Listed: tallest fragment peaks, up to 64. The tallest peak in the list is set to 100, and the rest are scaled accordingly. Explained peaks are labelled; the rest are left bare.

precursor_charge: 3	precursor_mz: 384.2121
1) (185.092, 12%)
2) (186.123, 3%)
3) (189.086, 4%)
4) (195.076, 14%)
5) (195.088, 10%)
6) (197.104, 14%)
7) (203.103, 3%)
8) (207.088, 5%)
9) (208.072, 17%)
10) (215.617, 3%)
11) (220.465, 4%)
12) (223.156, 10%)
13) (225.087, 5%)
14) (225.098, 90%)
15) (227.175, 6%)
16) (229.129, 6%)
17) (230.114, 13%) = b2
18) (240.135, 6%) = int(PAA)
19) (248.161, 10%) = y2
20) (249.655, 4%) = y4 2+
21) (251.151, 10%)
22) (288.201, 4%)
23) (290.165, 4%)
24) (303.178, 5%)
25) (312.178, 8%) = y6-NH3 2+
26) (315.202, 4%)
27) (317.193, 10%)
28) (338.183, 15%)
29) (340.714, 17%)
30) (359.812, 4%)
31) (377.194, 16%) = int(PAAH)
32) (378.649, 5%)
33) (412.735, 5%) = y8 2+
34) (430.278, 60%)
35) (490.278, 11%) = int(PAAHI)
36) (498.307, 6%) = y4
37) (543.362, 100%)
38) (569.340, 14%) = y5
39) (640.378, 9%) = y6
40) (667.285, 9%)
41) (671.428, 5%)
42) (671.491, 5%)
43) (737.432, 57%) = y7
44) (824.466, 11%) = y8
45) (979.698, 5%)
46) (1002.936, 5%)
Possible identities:
1. TQPSPAAHITK (confidence 99%)
Elemental formula: C50H83N15O16; Calculated mass: 1149.6142 Da; Precursor mass error: +0.2 ppm; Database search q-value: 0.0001; From protein: Oligo(A)/oligo(T)-binding protein (DAT1, P13483); Position in protein: 227-237

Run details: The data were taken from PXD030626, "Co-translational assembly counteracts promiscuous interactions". This one is from Saccharomyces cerevisiae. The digest was prepared with trypsin. Data acquired on Orbitrap Fusion Lumos. Peaks come from MaxQuant's processed lists, in which most multiply charged fragments are given as 1+.